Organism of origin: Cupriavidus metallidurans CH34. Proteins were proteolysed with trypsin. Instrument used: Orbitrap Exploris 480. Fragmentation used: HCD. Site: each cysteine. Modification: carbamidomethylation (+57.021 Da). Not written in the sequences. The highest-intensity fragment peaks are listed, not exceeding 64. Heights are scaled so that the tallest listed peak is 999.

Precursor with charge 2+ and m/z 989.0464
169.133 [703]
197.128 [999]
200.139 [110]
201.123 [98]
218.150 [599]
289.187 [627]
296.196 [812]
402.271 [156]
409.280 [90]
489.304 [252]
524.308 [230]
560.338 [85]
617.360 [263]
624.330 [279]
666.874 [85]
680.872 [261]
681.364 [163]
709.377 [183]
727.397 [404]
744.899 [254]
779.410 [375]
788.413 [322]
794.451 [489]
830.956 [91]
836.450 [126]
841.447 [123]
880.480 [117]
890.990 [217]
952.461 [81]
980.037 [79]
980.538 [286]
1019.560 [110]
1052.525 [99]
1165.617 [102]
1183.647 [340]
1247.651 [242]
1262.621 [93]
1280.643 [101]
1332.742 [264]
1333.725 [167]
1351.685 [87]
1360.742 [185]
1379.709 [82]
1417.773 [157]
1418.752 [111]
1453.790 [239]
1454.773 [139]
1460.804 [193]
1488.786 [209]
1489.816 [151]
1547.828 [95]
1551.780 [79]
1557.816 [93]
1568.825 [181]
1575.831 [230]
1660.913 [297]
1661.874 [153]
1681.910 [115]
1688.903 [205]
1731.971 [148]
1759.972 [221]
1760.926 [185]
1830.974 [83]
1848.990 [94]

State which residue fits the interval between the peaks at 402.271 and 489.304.
The gap equals 87.033 and corresponds to serine (S), which has a residue mass of 87.032.

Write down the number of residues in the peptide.
Peptide length = 21 residues.

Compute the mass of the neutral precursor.
Neutral mass: 1976.078 Da; formula: (m/z − 1.00728) × 2.

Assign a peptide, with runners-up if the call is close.
PVVIDNRPGAGGNIGASLAAK, probability 99%

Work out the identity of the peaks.
169.133 a2
197.128 b2
200.139 y2-18
201.123 y2-17
218.150 y2
289.187 y3
296.196 b3
402.271 y4
409.280 b4
489.304 y5
524.308 b5
560.338 y6
617.360 y7
624.330 b13^2
680.872 b14^2
709.377 b15^2
727.397 y16^2
744.899 b16^2
779.410 b17-18^2
788.413 b17^2
794.451 b7
836.450 b18-17^2
841.447 y18^2
880.480 b19^2
890.990 y19^2
980.037 parent-18^2
980.538 parent-17^2
1019.560 b10
1165.617 y14-18
1183.647 y14
1247.651 b13
1332.742 a14
1360.742 b14
1417.773 b15
1453.790 y16
1460.804 a16
1488.786 b16
1547.828 a17
1551.780 y17-17
1557.816 b17-18
1568.825 y17
1575.831 b17
1660.913 a18
1681.910 y18
1688.903 b18
1759.972 b19
1830.974 b20

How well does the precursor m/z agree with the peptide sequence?
m/z calculated: 989.0474. Resulting error: -1.0 ppm.

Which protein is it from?
Extra-cytoplasmic Solute Receptor (bug, Q1LH33), residues 72 to 92.

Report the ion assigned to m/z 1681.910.
m/z: 1681.910 | Ion: y18 | Description: the last 18 residues (IDNRPGAGGNIGASLAAK), charge 1+